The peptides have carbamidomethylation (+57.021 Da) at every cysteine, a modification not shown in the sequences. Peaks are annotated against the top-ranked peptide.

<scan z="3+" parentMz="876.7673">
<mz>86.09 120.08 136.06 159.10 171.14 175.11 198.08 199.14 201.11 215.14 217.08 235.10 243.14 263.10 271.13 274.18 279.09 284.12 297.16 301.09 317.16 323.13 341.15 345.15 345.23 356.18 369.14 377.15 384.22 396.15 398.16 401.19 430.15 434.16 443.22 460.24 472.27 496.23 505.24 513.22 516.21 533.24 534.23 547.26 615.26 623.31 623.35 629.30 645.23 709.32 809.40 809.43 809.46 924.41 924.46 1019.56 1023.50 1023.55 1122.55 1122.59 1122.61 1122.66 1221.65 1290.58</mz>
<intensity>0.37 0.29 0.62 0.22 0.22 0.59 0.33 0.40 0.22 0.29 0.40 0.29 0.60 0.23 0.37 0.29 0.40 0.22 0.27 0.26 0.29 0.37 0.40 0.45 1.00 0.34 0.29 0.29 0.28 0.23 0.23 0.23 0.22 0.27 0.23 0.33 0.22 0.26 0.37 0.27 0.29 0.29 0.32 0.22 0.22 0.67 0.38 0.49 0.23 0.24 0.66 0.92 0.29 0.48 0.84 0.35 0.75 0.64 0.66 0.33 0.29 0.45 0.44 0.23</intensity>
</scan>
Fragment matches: 274.18: y2 +VR, 345.23: y3 +A, 623.31: y5 +YD, 809.40: y7 +SV, 924.46: y8 +D, 1023.50: y9 +V, 1122.59: y10 +V, 1221.65: y11 +V, 263.10: b2 +FD, 377.15: b3 +N, 434.16: b4 +G, 533.24: b5 +V, 443.22: y4-NH3, 516.21: b5-NH3, 629.30: b6-NH3, 505.24: a5, 384.22: internal NGVI
Top hit: FDNGVICASEQSVVVVDSVYDAVR 99%
Calculated mass: 2627.2537 Da | Precursor mass error: +10.0 ppm | Explained intensity: 32% | Bonds covered: 12 of 23 | Measured neutral mass: 2627.280 Da

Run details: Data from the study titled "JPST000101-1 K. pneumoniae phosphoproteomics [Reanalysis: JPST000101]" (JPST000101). Derived from Klebsiella pneumoniae. Phosphoproteomics of bacteria using a phosphopeptide enrichment protocol designed to identify over 1000 phosphopeptides from a single bacterial sample, used to define serine/threonine phosphorylation motifs. Conditions of this sample: extract: phosphopeptide enrichment. Protein cleavage by trypsin. Note that the instrument was TripleTOF 5600.